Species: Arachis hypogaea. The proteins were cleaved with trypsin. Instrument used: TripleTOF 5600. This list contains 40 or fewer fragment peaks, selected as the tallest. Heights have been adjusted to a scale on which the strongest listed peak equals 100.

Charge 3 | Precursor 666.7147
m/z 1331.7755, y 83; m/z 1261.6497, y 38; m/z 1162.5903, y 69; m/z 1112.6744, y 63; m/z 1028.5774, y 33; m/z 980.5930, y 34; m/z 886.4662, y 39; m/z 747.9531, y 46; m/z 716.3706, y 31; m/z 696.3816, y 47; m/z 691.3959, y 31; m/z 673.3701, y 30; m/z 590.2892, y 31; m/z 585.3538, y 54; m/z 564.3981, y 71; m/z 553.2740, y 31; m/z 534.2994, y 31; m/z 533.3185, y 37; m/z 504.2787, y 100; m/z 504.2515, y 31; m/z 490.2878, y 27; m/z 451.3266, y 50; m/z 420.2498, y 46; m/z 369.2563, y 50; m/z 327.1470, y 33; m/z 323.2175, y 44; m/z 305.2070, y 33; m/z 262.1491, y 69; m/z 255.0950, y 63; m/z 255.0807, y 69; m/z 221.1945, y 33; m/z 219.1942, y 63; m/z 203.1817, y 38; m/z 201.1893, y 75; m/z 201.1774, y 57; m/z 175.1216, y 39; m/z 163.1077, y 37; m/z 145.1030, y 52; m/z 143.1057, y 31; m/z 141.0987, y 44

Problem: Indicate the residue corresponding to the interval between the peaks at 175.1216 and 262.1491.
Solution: Spacing 87.0275 -> serine (S), residue mass 87.0320.

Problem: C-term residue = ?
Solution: R, that is, arginine.

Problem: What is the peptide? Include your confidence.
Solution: {"(itraq8)-K(itraq8)VEFGLPDLESR": "99%"}

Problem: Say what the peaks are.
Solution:
ion	m/z
y1	175.1216
y2	262.1491
y4	504.2787
y6	716.3706
y8	886.4662
y10	1162.5903
y11	1261.6497
b1++	369.2563
b4	1112.6744
b5++	585.3538
b8++	747.9531

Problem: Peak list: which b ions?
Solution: b1, b4, b5 and b8.